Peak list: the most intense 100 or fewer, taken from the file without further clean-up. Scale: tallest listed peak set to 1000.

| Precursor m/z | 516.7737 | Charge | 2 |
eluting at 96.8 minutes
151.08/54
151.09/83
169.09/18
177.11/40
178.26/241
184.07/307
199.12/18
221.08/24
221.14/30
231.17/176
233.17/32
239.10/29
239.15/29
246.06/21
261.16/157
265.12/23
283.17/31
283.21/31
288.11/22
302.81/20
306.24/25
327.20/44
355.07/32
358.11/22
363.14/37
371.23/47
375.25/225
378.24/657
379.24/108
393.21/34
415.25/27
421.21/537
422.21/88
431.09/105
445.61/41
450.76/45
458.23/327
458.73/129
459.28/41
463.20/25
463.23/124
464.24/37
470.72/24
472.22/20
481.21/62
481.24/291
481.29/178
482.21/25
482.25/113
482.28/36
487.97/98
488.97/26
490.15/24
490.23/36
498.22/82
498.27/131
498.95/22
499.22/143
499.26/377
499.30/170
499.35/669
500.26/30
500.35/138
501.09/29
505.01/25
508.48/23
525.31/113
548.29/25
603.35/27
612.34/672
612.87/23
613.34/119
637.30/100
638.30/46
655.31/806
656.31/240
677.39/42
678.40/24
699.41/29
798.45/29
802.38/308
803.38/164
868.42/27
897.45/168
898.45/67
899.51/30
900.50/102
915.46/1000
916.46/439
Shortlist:
1. TYGVSFFLV, 99%
Formula: C52H73N9O13
Mass error: +0.1 ppm
Precursor neutral mass: 1031.533 Da
Annotation:
y2: 231.17
internal FL-28: 233.17
internal FL: 261.16
b2: 265.12
y3: 378.24
y3 iso1: 379.24
a4: 393.21
b4: 421.21
b4 iso1: 422.21
internal VSFF: 481.24
internal VSFF iso1: 482.25
b5-18: 490.23
y4: 525.31
y5: 612.34
y5 iso1: 613.34
b6-18: 637.30
b6-18 iso1: 638.30
b6: 655.31
b6 iso1: 656.31
b7: 802.38
b7 iso1: 803.38
b8-18: 897.45
b8-18 iso1: 898.45
b8: 915.46
b8 iso1: 916.46

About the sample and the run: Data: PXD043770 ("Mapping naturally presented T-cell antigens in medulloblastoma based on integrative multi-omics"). The sample analysed here came from Homo sapiens. Conditions of this sample: material: brain tumor tissue; clinical group: medulloblastoma; extract: HLA class I immunoprecipitation (W6/32). Keep in mind that nobody digested this sample with a protease before measuring it. Acquisition: CID on Orbitrap Fusion Lumos.